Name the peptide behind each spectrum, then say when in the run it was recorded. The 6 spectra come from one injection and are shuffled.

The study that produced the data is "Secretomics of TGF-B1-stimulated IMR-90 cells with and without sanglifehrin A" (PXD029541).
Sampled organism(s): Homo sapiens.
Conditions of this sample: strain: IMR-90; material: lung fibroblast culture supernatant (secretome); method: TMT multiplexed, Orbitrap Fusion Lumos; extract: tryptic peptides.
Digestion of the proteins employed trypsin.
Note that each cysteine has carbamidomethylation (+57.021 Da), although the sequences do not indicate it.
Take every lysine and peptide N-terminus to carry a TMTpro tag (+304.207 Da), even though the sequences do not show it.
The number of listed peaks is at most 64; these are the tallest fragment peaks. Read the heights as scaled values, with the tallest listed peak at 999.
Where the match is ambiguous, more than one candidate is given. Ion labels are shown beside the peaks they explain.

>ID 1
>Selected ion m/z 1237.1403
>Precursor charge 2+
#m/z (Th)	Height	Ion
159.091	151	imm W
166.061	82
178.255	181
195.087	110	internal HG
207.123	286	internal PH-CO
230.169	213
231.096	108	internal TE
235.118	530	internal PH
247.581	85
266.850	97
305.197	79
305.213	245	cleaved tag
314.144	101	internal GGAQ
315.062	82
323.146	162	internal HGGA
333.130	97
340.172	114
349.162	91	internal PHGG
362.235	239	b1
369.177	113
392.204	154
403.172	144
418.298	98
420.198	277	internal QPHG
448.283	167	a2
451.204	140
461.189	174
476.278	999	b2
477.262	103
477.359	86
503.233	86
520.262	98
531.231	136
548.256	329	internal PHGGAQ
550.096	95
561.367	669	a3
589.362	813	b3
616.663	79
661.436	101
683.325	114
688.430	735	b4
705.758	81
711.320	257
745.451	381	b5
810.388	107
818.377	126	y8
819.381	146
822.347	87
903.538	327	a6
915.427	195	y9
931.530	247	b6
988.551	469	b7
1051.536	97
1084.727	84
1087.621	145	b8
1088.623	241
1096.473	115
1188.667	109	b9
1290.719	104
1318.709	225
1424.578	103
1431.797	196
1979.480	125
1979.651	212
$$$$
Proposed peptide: GNIVGWGVTEIQPHGGAQYVS
Posterior probability: 0.99
RT: 64.8 min

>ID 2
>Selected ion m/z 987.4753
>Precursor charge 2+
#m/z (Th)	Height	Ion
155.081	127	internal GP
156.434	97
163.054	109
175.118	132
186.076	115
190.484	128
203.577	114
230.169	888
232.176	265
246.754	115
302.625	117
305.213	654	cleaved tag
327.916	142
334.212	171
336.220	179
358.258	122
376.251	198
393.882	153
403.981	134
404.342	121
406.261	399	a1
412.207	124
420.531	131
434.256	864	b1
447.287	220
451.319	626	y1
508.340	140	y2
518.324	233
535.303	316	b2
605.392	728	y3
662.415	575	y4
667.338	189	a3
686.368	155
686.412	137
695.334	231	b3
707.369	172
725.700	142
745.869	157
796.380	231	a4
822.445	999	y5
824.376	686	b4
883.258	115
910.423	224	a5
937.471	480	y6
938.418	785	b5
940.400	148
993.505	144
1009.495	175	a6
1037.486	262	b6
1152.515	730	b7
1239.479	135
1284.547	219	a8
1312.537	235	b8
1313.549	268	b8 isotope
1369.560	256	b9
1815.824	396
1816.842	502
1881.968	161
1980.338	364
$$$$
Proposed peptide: ETCENVDCGPGK
Posterior probability: 0.99
RT: 49.1 min

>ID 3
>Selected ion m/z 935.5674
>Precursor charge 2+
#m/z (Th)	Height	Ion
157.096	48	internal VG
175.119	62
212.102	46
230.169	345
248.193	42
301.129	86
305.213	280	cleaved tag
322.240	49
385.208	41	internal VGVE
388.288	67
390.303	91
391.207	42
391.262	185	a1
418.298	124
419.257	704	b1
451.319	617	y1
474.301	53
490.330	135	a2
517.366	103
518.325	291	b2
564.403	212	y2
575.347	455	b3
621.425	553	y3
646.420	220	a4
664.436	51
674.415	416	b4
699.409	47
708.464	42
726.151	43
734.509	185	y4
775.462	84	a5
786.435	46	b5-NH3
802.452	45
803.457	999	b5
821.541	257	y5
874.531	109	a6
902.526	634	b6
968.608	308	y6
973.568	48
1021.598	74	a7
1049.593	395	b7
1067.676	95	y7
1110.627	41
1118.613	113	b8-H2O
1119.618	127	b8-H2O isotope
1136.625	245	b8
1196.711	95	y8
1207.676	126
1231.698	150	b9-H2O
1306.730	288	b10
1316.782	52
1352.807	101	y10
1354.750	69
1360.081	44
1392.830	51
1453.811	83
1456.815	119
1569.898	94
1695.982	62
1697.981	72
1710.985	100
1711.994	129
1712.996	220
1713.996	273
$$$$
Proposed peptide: NVGVEVFSLGIK
Posterior probability: 0.99
RT: 68.9 min

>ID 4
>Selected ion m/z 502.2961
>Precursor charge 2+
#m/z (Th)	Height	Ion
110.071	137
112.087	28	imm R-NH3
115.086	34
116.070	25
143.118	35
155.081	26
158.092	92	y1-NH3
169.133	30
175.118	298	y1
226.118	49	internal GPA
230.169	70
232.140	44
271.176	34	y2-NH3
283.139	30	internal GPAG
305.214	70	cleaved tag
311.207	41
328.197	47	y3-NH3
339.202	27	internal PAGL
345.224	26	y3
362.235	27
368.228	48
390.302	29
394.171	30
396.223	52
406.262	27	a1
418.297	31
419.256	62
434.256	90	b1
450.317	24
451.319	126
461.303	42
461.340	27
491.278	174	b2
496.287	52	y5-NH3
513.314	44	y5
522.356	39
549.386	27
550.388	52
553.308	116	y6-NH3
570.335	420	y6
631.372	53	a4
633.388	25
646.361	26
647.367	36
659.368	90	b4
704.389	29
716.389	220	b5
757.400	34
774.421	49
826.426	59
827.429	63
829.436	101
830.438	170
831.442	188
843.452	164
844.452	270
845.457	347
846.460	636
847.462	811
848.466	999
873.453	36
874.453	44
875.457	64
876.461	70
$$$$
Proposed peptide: EGPAGLR
Posterior probability: 0.95
RT: 39.8 min

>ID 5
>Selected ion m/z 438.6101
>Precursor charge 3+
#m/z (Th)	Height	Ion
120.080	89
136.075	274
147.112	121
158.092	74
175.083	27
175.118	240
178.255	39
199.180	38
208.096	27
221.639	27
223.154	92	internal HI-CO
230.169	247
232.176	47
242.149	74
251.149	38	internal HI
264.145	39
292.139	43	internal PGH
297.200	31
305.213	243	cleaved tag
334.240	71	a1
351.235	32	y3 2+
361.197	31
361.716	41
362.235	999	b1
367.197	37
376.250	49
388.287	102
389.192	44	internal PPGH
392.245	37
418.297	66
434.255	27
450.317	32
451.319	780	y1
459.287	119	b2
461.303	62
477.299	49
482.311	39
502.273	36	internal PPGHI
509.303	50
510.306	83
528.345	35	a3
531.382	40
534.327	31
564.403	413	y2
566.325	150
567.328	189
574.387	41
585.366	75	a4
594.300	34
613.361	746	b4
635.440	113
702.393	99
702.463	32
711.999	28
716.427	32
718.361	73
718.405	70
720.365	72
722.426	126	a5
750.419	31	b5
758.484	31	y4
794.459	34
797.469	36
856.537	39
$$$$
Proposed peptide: GPPGHIK
Posterior probability: 0.99
RT: 37.6 min

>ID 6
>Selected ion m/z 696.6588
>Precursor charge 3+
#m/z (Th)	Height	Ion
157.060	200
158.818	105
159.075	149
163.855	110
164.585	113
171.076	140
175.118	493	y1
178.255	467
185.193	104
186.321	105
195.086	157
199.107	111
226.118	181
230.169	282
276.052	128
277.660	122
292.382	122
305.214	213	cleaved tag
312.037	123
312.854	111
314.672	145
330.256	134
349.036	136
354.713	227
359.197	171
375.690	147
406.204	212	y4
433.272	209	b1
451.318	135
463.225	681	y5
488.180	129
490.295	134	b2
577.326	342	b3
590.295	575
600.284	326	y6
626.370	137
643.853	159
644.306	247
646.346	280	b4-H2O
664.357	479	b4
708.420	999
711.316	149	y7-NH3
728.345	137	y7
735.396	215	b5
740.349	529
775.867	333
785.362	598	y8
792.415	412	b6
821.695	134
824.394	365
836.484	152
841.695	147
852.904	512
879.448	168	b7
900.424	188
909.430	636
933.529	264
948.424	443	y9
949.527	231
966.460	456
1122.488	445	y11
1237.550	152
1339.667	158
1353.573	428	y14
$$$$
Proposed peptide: QGSSAGSSSSYGQHGSGSR
Posterior probability: 0.99
RT: 22.4 min